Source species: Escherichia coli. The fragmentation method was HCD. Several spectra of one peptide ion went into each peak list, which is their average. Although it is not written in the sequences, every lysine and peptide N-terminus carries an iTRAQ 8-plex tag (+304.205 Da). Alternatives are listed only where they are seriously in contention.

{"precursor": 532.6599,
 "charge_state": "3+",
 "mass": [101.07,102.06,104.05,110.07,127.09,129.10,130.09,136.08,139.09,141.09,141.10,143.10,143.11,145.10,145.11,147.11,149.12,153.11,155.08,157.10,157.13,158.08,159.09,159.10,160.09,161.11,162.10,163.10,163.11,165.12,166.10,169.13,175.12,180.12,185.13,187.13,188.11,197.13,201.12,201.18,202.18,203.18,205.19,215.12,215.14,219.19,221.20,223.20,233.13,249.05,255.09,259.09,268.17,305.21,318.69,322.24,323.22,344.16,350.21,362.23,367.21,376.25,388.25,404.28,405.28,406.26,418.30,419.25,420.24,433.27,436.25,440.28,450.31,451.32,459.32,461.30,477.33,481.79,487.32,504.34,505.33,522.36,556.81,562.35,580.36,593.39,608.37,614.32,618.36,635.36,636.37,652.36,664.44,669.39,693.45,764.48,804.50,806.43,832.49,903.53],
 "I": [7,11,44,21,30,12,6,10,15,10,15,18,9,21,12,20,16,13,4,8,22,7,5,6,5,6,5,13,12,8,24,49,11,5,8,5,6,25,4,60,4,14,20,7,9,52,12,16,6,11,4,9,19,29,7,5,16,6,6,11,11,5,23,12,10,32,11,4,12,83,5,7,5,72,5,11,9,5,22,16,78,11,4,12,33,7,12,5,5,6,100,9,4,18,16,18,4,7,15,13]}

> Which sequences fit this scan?
TVMPVALEK
P(correct): 0.99

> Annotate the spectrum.
451.32 [y1 +K], 580.36 [y2 +E], 693.45 [y3 +L], 764.48 [y4 +A], 406.26 [b1 +T], 505.33 [b2 +V], 636.37 [b3 +M], 832.49 [b5 +PV], 903.53 [b6 +A], 562.35 [y2-H2O], 487.32 [b2-H2O], 618.36 [b3-H2O], 477.33 [a2], 608.37 [a3], 804.50 [a5], 268.17 [int(PVA)], 102.06 [imm E], 104.05 [imm M], 305.21 [intact tag]

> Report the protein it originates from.
Protein MalY (malY, P23256), residues 134 to 142.

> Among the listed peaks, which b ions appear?
b1, b2, b3, b5 and b6.

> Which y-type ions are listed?
y1, y2, y3 and y4.

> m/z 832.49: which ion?
m/z 832.49 = b5; the first 5 residues (TVMPV), charge 1+.